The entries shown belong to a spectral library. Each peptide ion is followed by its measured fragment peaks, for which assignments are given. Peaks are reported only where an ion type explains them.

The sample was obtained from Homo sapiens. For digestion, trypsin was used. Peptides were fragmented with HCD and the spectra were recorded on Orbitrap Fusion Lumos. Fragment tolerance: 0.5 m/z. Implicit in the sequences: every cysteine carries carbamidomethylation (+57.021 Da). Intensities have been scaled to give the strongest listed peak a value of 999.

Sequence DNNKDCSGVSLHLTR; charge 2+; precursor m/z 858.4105
849.2:999 [precursor-H2O++]; 1244.7:705 [y11]; 1129.6:565 [y10]; 1245.5:394 [y11 13C];
726.4:384 [y6]; 587.3:296 [b5]; 686.9:286 [y12++]; 969.6:277 [y9];
721.0:254 [b13++]; 1130.6:213 [y10 13C]; 882.5:208 [y8]; 413.2:189 [y7++];
389.2:173 [y3]; 276.1:153 [y2]; 639.4:151 [y5]; 883.4:150 [y8 13C];
230.0:143 [b2]; 727.4:131 [y6 13C]; 258.1:112 [y2-H2O]; 1173.4:109 [b11-NH3];
570.2:104 [b5-NH3]; 990.5:101 [b9]
Match confidence: secure